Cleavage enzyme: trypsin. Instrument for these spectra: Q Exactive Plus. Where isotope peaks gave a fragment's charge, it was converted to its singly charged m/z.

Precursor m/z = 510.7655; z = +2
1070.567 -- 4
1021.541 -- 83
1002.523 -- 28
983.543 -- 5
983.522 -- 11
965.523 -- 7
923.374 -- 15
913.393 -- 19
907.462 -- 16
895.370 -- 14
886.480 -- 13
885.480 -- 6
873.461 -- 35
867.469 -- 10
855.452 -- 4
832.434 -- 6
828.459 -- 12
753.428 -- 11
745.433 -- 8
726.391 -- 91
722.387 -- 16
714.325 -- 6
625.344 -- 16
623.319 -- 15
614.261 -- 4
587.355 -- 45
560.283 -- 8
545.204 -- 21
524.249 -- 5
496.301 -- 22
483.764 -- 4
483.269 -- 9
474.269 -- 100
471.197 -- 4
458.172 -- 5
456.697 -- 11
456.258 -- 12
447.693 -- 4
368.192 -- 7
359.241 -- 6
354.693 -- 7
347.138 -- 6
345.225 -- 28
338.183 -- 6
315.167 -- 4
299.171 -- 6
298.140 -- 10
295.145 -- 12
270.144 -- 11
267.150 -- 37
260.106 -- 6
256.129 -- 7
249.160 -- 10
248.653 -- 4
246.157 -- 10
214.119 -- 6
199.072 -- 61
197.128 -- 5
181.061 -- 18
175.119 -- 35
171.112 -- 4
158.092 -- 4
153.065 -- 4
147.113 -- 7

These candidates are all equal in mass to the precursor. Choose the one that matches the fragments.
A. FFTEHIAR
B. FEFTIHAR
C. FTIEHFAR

A (FFTEHIAR). In terms of matched b and y ions, the counts are 9 for A, 6 for B and 3 for C.

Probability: 0.99
Peak annotations: 175.119 = y1, 246.157 = y2, 359.241 = y3, 496.301 = y4, 248.653 = y4^2, 625.344 = y5, 726.391 = y6, 873.461 = y7, 295.145 = b2, 158.092 = y1-NH3, 354.693 = y6-H2O^2, 855.452 = y7-H2O, 267.150 = a2